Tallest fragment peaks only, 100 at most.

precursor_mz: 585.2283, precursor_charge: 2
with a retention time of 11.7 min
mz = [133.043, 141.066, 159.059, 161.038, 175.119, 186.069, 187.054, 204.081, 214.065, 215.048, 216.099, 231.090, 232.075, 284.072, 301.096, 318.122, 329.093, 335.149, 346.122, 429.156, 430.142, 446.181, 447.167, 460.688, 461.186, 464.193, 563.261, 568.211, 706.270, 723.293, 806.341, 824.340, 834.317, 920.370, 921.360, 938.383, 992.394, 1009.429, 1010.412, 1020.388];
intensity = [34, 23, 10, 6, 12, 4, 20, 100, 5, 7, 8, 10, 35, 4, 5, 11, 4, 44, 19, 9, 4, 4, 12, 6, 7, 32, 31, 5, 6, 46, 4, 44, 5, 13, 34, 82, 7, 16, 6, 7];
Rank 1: C(+57.02)ANTC(+57.02)VEC(+57.02)R (99%)
Mods: carbamidomethylation on C1, carbamidomethylation on C5 and carbamidomethylation on C8
Monoisotopic mass: 1168.4423 Da
Share of listed intensity explained: 85%
From protein: Four and a half LIM domains protein 1 (FHL1, Q13642)
Species: Homo sapiens
Measured neutral mass: 1168.442 Da
Ion assignments: 204.081: a2, 938.383: y7, 723.293: y5, 824.340: y6, 335.149: y2, 232.075: b2, 921.360: y7-NH3, 133.043: a1, 464.193: y3, 563.261: y4, 346.122: b3, 1009.429: y8, 920.370: y7-H2O, 175.119: y1, 447.167: b4, 318.122: a3, 429.156: b4-H2O, 216.099: internal NT, 992.394: y8-NH3, 461.186: y7-NH3++, 706.270: b6, 460.688: y7-H2O++, 214.065: b2-H2O, 446.181: y3-H2O, 329.093: b3-NH3, 430.142: b4-NH3

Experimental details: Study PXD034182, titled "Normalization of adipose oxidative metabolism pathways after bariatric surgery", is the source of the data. Species sampled: Homo sapiens. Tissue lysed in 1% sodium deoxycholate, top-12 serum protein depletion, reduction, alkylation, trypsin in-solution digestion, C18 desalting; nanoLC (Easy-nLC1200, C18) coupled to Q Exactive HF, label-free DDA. Experimental condition: material: subcutaneous abdominal adipose tissue; clinical group: morbid obesity; time: baseline (at surgery). Protein digestion was performed with trypsin. Acquisition: HCD on Q Exactive HF.